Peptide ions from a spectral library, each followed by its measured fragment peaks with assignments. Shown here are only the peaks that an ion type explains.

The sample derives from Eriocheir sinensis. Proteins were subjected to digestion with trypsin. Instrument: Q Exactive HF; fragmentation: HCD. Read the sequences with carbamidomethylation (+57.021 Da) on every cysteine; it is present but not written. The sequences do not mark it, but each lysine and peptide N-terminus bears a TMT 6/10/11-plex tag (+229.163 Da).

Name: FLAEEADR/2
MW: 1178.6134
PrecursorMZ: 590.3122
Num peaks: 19
102.0552 8 imm(E)
112.0870 7 imm(R-17)
120.0808 9 imm(F)
158.0921 8 y1-17
175.1189 100 y1
230.1700 87 whole tag
273.1184 9 y2-17
349.2424 21 a1
361.1831 30 y3
377.2380 66 b1
490.2240 9 y4
490.3194 9 b2
561.3578 16 b3
690.3006 15 y6
690.3978 14 b4
803.3880 8 y7
819.4400 21 b5
890.4783 6 b6
1005.4969 15 b7
Estimated confidence: 0.99